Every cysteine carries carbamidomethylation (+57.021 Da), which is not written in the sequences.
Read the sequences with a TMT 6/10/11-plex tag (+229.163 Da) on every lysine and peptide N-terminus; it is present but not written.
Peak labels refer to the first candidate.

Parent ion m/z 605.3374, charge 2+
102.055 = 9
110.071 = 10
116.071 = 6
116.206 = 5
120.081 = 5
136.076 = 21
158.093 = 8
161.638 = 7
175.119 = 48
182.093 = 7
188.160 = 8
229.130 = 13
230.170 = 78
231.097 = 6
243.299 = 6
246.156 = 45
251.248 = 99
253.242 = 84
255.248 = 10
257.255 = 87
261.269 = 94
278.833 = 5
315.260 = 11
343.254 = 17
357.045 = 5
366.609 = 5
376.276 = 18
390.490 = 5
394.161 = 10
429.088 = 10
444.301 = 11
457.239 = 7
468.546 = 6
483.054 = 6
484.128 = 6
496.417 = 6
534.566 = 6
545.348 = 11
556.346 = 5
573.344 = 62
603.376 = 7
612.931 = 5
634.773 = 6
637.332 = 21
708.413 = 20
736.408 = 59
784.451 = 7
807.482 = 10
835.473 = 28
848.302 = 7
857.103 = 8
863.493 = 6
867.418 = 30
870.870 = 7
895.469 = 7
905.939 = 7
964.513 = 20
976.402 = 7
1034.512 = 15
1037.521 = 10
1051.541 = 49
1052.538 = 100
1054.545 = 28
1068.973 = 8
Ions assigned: 230.17 cleaved tag | 573.34 b3 | 736.41 b4 | 175.12 y1 | 246.16 y2 | 867.42 y7 | 835.47 b5 | 637.33 y5 | 136.08 immonium Y | 708.41 a4 | 964.51 b6 | 343.25 b1 | 229.13 y2-NH3 | 545.35 a3 | 315.26 a1 | 444.30 b2 | 394.16 internal TEY | 807.48 a5 | 102.06 immonium E | 158.09 y1-NH3 | 457.24 y4-NH3
Match: LTEYVEAR, 0.99
Modifications: only the fixed ones
Calculated mass: 1208.6604 Da
Precursor error: -0.1 ppm
Bonds covered: 7 of 7
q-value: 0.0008
From protein: Uncharacterized protein (MGAL_10B026465, A0A8B6G8X2)
Protein positions: 274-281
Species: Mytilus galloprovincialis
Neutral mass: 1208.660 Da

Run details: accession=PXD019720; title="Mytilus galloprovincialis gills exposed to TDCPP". Species sampled: Mytilus galloprovincialis. Sample details: run type: fraction series; material: gills; mixed conditions: control, solvent control (acetone) and TDCPP 10 µg/L at 7 and 28 days; extract: high pH reversed-phase peptide fraction; fraction: fraction 3. Digest: trypsin. What were the spectra measured on? LTQ Orbitrap Elite.